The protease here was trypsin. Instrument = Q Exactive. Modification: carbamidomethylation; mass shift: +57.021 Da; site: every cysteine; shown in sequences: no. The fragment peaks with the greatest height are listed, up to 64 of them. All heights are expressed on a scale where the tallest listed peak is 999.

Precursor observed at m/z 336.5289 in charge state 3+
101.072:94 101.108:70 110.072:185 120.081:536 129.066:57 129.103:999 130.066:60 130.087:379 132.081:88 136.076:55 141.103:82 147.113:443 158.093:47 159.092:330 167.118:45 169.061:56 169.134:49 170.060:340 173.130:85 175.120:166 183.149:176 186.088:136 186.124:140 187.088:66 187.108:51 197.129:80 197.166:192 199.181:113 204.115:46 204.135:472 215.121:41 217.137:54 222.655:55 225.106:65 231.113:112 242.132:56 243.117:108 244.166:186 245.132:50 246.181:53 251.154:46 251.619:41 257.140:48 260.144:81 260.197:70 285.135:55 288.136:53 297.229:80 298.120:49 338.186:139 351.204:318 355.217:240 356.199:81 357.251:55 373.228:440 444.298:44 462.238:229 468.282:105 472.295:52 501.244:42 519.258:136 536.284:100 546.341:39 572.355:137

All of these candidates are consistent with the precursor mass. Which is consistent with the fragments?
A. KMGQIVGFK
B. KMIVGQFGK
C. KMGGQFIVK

Best fit: B
Ion types: b and y; matched: 3 for A, 7 for B and 3 for C.

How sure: 99%
Annotation:
m/z 129.10: y1-H2O+
m/z 120.08: Imm-F
m/z 204.14: y2+
m/z 147.11: y1+
m/z 373.23: b3+
m/z 130.09: y1-NH3+
m/z 351.20: y3+
m/z 355.22: b3-H2O+
m/z 462.24: y4-NH3+
m/z 186.12: y2-H2O+
m/z 186.09: int. GQ
m/z 519.26: y5-NH3+
m/z 243.12: b2-NH3+
m/z 536.28: y5+
m/z 101.07: Imm-Q
m/z 356.20: b3-NH3+
m/z 260.14: b2+
m/z 101.11: a1+
m/z 242.13: b2-H2O+
m/z 217.14: int. MI-CO
m/z 472.30: b4+
m/z 187.11: y2-NH3+
m/z 245.13: int. MI
m/z 158.09: int. GQ-CO